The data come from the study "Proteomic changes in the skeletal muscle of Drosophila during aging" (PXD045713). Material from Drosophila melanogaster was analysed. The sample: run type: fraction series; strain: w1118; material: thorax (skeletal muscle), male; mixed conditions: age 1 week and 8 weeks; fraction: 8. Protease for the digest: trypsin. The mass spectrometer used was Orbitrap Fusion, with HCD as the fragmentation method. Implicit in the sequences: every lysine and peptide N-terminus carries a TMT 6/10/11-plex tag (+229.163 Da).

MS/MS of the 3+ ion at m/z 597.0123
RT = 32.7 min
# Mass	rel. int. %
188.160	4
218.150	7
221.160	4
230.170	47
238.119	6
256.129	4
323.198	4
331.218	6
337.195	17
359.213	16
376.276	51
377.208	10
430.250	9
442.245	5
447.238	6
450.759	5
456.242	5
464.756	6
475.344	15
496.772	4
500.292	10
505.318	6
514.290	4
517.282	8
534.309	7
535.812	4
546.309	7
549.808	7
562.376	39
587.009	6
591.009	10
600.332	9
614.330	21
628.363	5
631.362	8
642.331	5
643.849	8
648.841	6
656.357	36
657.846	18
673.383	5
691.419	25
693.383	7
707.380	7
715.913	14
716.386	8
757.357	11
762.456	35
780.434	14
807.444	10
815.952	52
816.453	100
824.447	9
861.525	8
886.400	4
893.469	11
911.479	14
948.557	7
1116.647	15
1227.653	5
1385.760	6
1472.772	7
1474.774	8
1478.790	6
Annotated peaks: intact tag = 230.170, internal PAS-18 = 238.119, internal PAS = 256.129, a1 = 331.218, b4(2+) = 337.195, b1 = 359.213, y1 = 376.276, b5-17(2+) = 377.208, b2 = 430.250, b7-17(2+) = 456.242, b7(2+) = 464.756, y2 = 475.344, b8(2+) = 514.290, b3 = 517.282, b9(2+) = 549.808, y3 = 562.376, precursor-18(3+) = 591.009, b10(2+) = 614.330, y10-17(2+) = 628.363, b11-18(2+) = 648.841, b4-17 = 656.357, b11(2+) = 657.846, b4 = 673.383, y4 = 691.419, b12(2+) = 707.380, y12(2+) = 715.913, y5 = 762.456, b6-17 = 824.447, y6 = 861.525, b7-17 = 911.479, y7 = 948.557, y9 = 1116.647, b10 = 1227.653
Peptide call: EASRPASVAESVK (99%)
Molecular formula: C71[13C]8H135N19[15N]2O25; Calculated mass: 1788.0147 Da; Intensity explained: 58%; Bonds covered: 11 of 12; From protein: Microtubule-associated protein futsch (futsch, Q9W596); Species: Drosophila melanogaster; Precursor neutral mass: 1788.015 Da; Stretches of unproven order: P5-A6